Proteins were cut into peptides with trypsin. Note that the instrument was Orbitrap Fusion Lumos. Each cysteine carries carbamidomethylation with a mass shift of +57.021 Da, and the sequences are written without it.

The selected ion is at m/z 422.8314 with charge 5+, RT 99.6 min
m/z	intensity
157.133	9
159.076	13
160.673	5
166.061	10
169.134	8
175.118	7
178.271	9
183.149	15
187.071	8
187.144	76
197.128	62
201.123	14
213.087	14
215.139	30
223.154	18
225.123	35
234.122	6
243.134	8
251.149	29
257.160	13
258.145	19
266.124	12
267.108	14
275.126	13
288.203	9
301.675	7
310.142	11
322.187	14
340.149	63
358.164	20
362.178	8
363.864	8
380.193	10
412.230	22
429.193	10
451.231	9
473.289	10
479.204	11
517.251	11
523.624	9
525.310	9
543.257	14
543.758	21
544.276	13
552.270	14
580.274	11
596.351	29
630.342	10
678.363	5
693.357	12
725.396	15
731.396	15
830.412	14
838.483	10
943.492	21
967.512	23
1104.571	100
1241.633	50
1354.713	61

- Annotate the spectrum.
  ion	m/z
y3	412.230
y4	525.310
y5	596.351
y6	725.396
y7	838.483
y8	967.512
y9	1104.571
y10	1241.633
y11	1354.713
y13(3+)	523.624
b2	243.134
b3	358.164
b4	429.193
y2-18	257.160
y2-17	258.145
y9-17(2+)	544.276
b2-18	225.123
b3-18	340.149
a2	215.139
int(DA-28)	159.076
int(DA)	187.071
int(LH-28)	223.154
int(LH)	251.149
int(HQ)	266.124
int(HE)	267.108
int(HH)	275.126
int(ALH)	322.187
int(HEL)	380.193
int(EALH)	451.231
int(LHHE)	517.251

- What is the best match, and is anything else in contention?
  ELDAITILHHELEALHQK (near certain)

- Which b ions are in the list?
  b2, b3 and b4.

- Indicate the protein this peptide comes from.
  Uncharacterized protein (g.25278, A0A1B6GQI8, Cuerna arida), residues 417 to 434 (not unique: other genes encoding it, 2).

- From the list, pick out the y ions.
  y3, y4, y5, y6, y7, y8, y9, y10, y11 and y13.